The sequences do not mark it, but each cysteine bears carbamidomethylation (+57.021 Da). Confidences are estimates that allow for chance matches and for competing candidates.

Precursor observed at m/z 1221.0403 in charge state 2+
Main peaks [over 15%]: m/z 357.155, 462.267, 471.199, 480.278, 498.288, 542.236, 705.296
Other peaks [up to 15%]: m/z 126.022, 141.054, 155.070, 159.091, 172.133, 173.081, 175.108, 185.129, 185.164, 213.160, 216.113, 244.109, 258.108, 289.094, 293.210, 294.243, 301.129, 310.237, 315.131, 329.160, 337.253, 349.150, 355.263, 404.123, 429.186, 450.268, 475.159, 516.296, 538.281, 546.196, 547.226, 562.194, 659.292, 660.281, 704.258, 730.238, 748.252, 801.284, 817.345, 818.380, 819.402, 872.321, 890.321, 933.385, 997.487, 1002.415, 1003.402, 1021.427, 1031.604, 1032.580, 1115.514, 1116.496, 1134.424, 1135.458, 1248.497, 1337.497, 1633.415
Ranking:
#1 (+42.01)-AGWNAYIDSLMADGTCQDAAIVG (confidence 90%)
Mods: acetylation on the N-terminus; Formula: C104H157N27O37S2; Error: -0.6 ppm; Bonds covered: 6 of 22; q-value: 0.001; Source protein: Profilin-1 (Pfn1, P62962); Residues whose order the peaks leave open: A1-W3, D8-I21, V22-G23
Peak assignments: Imm-W 159.09, y2 175.11, internal AI 185.13, internal IV-CO 185.16, internal IV 213.16, internal GW-CO 216.11, internal GW 244.11, internal DAA 258.11, internal CQ 289.09, internal WN 301.13, internal QDA 315.13, a3 329.16, internal NAY 349.15, b3 357.16, internal CQD 404.12, internal GWNA 429.19, b4 471.20, internal CQDA 475.16, b5 542.24, b6 705.30, b7 818.38, b10-H2O 1115.51, b10-NH3 1116.50

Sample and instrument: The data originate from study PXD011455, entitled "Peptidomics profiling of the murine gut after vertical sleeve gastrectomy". Organism(s): Mus musculus. Experimental condition: extract: 80% acetonitrile supernatant, HLB solid phase extraction, reduced and alkylated peptides. Was there a digestion step? No, the peptides were measured without protease treatment. These spectra were measured on Q Exactive.